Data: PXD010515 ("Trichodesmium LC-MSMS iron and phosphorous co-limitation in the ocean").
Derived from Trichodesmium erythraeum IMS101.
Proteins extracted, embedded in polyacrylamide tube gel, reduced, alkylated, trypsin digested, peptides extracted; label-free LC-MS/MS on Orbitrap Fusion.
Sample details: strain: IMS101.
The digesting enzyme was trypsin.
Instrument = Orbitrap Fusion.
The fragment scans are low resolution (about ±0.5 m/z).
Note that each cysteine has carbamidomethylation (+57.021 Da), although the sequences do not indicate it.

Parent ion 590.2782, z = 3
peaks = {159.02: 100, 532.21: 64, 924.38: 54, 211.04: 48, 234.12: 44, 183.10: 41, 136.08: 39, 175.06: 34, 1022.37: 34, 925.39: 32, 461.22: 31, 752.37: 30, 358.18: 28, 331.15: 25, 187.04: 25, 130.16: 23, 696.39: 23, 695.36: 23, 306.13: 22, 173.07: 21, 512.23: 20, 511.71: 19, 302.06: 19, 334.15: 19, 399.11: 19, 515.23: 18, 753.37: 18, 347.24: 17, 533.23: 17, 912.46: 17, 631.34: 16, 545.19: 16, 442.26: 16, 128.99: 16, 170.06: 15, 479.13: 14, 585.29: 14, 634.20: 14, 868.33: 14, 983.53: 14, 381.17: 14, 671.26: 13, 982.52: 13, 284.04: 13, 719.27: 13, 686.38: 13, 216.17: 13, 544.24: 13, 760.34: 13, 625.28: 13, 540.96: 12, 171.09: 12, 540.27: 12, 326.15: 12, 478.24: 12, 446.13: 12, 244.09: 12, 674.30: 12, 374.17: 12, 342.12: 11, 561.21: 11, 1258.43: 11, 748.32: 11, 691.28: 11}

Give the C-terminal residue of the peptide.
Lysine [K].

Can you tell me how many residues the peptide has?
It contains 16 residues.

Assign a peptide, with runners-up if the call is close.
DGEPLFWGDGYANLSK [high]

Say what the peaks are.
159.02 = Imm-W, 532.21 = y5, 924.38 = y9, 234.12 = y2, 136.08 = Imm-Y, 925.39 = y9+i, 461.22 = y4, 752.37 = y7, 695.36 = y6, 173.07 = b2, 512.23 = b5, 302.06 = b3, 399.11 = b4, 515.23 = y5-NH3, 753.37 = y7+i, 347.24 = y3, 533.23 = y5+i, 381.17 = b4-H2O, 284.04 = b3-H2O

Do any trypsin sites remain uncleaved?
There are none.

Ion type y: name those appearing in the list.
y2, y3, y4, y5, y6, y7 and y9.

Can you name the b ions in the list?
b2, b3, b4 and b5.